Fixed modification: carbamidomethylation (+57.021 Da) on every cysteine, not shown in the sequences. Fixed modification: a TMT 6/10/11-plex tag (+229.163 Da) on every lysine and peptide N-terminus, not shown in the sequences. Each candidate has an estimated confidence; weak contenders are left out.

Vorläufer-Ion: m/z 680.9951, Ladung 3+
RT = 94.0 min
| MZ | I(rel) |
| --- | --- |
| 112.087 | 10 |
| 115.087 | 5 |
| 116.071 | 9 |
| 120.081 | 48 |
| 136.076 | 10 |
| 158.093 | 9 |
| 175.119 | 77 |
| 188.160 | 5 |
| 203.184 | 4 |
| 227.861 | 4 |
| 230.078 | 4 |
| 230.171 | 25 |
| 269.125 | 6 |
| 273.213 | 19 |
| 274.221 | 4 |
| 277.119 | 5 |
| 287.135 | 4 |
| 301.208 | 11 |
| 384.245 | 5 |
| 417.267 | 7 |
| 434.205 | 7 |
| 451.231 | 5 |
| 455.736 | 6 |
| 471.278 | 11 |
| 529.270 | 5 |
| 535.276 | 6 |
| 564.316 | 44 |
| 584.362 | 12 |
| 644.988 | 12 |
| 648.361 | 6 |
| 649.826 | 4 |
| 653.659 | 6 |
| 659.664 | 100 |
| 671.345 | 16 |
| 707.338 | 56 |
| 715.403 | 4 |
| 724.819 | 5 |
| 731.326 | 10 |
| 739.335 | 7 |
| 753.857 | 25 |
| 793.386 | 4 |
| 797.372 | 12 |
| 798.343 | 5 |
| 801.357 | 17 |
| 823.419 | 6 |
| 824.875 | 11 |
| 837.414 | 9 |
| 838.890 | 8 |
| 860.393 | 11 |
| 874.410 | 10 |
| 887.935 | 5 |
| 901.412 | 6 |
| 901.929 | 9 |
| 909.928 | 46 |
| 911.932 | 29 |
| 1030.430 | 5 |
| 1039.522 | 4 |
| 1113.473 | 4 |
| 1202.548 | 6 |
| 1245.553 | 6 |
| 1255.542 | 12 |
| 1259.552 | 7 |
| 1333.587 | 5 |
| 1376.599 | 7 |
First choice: no peptide assigned
Neutral mass: 2039.963 Da

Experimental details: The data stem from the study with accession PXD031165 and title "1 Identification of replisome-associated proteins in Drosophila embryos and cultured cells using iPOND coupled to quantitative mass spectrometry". The sample material stems from Drosophila melanogaster. Sample details: extract: iPOND streptavidin pull-down of EdU-labelled nascent chromatin; multiplexed conditions: EdU pulse and thymidine chase replicates. For digestion, trypsin was used. Peptide fragmentation: HCD.